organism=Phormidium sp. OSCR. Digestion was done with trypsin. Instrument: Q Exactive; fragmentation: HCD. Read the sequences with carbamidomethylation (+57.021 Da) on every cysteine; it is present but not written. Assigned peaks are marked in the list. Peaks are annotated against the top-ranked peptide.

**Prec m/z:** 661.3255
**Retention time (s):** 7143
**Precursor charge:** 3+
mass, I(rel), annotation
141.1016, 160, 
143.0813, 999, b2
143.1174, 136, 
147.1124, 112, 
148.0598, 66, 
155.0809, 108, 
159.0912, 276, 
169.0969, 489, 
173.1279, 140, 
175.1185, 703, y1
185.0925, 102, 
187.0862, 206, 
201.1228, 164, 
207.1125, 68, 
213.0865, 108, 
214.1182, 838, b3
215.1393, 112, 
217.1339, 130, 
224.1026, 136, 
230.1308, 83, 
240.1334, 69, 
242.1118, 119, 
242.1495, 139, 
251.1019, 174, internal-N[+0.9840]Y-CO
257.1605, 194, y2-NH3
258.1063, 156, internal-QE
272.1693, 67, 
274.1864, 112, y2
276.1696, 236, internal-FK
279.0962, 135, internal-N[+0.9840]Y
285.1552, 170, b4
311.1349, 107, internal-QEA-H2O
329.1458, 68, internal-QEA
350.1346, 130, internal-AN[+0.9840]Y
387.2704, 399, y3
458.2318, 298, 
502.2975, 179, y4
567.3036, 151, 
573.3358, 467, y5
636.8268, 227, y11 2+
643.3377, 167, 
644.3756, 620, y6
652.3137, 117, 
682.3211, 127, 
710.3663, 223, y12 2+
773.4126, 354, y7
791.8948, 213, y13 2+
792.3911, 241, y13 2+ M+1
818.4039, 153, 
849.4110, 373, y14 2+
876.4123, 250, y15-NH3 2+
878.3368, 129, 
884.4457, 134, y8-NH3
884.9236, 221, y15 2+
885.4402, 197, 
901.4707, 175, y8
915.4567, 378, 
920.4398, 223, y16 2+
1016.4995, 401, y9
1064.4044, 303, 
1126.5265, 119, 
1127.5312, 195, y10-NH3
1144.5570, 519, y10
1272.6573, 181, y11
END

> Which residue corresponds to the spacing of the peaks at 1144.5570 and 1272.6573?
For a gap of 128.1003, the match is lysine (K), with residue mass 128.0950.

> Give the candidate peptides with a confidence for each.
AAAAN[+0.9840]YFKQDQEAADLVR (confidence 0.98)